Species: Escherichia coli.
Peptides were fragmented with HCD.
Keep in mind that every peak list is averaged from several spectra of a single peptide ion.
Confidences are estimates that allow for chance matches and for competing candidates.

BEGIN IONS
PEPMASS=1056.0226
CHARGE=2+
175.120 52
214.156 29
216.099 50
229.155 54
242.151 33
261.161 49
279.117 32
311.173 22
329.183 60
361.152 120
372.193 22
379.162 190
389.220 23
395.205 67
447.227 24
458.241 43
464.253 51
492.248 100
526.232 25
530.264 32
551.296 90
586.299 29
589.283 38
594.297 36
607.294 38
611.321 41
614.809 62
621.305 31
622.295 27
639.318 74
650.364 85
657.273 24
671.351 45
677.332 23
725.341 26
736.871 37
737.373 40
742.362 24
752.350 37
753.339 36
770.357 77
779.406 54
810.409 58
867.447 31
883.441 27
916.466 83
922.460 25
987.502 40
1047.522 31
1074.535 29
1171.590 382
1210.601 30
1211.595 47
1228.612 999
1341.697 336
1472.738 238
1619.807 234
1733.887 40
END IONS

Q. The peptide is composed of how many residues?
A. Number of residues: 19.

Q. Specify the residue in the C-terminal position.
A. Arginine, symbol R.

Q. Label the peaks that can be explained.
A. 175.120: y1; 395.205: y3; 551.296: y5; 650.364: y6; 779.406: y7; 916.466: y8; 987.502: y9; 1074.535: y10; 1171.590: y11; 586.299: y11^2+; 1228.612: y12; 614.809: y12^2+; 1341.697: y13; 671.351: y13^2+; 1472.738: y14; 736.871: y14^2+; 1619.807: y15; 810.409: y15^2+; 379.162: b3; 492.248: b4; 639.318: b5; 770.357: b6; 883.441: b7; 1210.601: y12-H2O; 1211.595: y12-NH3; 361.152: b3-H2O; 621.305: b5-H2O; 622.295: b5-NH3; 752.350: b6-H2O; 922.460: b8-H2O; 464.253: a4; 611.321: a5; 742.362: a6; 1047.522: precursor-NH3^2+; 214.156: internal QI-CO; 216.099: internal SQ; 242.151: internal QI; 261.161: internal IF; 279.117: internal FM; 311.173: internal SQI-H2O; 329.183: internal SQI; 389.220: internal QIF; 737.373: y14^2+ isotope

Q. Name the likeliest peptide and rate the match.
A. YSQIFMIGPSAHEVGVGYR 99%